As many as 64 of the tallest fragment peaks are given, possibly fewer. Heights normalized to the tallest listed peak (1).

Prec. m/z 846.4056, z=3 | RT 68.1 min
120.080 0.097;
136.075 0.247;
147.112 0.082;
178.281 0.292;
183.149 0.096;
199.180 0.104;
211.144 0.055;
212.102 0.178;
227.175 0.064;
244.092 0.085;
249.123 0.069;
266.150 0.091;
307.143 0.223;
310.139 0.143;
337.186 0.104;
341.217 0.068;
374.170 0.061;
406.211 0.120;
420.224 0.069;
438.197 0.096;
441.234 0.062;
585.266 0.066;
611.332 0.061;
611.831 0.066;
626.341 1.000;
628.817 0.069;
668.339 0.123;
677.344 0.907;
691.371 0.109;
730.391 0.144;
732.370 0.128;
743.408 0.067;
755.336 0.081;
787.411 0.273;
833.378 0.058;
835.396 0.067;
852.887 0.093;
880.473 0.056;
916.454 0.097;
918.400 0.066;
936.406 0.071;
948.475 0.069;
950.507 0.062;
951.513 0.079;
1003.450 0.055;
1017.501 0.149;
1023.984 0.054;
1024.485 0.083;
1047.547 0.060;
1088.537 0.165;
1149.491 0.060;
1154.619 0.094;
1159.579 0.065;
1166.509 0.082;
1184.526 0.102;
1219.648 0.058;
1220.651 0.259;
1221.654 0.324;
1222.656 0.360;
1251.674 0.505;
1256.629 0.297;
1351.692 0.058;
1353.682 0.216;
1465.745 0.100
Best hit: FTPNPEFSTYPPAATEGPNIVC(cam)K
Conf.: very strong
Other contenders: none found
Modifications: carbamidomethylation on C22 | Protein: E3 ubiquitin-protein ligase RNF34 (RNF34, Q969K3) | Residues: 41-63 | Organism: Homo sapiens | Residues whose order the peaks leave open: F1-T2, P3-F7, S8-Y10, P18-I20
Identified fragments: 677.34: y_13++, 1256.63: y_12, 787.41: y_7, 136.08: Y immonium, 307.14: y_2, 1353.68: y_13, 1088.54: y_10, 1017.50: y_9, 730.39: y_6, 668.34: y_13-H2O++, 406.21: y_3, 337.19: int(PPAA), 1184.53: b_10, 120.08: F immonium, 916.45: y_8, 438.20: int(PNPE), 266.15: int(PPA), 1166.51: b_10-H2O, 147.11: y_1, 249.12: b_2, 628.82: y_12++, 585.27: int(PNPEF), 1159.58: y_11, 374.17: int(PEF), 833.38: b_7, 1003.45: b_9-H2O

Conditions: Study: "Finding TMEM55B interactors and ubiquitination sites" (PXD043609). organism=Homo sapiens. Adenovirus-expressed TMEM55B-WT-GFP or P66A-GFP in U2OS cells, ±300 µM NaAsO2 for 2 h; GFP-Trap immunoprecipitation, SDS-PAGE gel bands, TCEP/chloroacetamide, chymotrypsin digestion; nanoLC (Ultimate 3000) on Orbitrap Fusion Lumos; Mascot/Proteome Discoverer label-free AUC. Recorded for this sample: strain: U2OS; material: cells; genotype: overexpression of TMEM55B-GFP; extract: GFP immunoprecipitation, gel bands. The spectra come from Orbitrap Fusion Lumos, and fragmentation was by HCD.